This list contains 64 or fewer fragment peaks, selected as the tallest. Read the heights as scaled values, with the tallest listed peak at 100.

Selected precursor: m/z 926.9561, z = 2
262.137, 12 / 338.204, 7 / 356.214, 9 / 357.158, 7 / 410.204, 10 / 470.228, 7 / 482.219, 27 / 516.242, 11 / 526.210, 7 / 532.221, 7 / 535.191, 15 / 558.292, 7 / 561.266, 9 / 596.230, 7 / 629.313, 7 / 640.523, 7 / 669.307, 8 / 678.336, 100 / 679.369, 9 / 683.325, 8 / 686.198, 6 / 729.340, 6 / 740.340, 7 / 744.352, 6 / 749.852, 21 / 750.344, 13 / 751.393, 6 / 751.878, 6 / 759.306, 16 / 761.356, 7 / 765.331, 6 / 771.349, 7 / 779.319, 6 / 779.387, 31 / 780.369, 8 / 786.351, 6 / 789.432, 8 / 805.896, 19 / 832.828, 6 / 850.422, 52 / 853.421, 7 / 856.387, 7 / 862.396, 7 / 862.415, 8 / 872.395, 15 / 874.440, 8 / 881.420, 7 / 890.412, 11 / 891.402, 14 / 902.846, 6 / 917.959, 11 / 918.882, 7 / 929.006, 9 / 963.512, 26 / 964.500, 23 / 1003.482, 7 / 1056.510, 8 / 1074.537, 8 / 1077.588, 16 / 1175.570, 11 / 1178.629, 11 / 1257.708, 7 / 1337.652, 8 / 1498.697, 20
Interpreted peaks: 262.137 y2 +DK; 482.219 y4 +GY; 678.336 y6 +PV; 779.387 y7 +T; 850.422 y8 +A; 963.512 y9 +I; 1337.652 y12 +C[+57.0215]TL; 805.896 y14^2+ +IC[+57.0215]; 356.214 b3 +EII; 516.242 b4 +C[+57.0215]; 890.412 b7 +C[+57.0215]TL; 1003.482 b8 +I; 1074.537 b9 +A; 1175.570 b10 +T; 740.340 y13-H2O^2+; 853.421 y15-H2O^2+; 338.204 b3-H2O; 759.306 b6-H2O; 872.395 b7-H2O; 1056.510 b9-H2O; 917.959 prec-H2O^2+; 535.191 int IC[+57.0215]C[+57.0215]T
Peptide: EIIC[+57.0215]C[+57.0215]TLIATPVGYDK
Probability correct: 0.99
Mods: carbamidomethylation on C4 and carbamidomethylation on C5; Monoisotopic mass: 1851.9111 Da; Precursor error: -7.2 ppm; Share of listed intensity explained: 53%; Bond coverage: 9 of 15; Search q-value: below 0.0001; Neutral mass: 1851.898 Da; Termini: one end was not made by the enzyme

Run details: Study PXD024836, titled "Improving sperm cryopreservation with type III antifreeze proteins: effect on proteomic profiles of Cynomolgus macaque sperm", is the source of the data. Conditions of this sample: organism: Macaca fascicularis; material: sperm. Proteins were proteolysed with trypsin. Acquisition instrument: timsTOF Pro.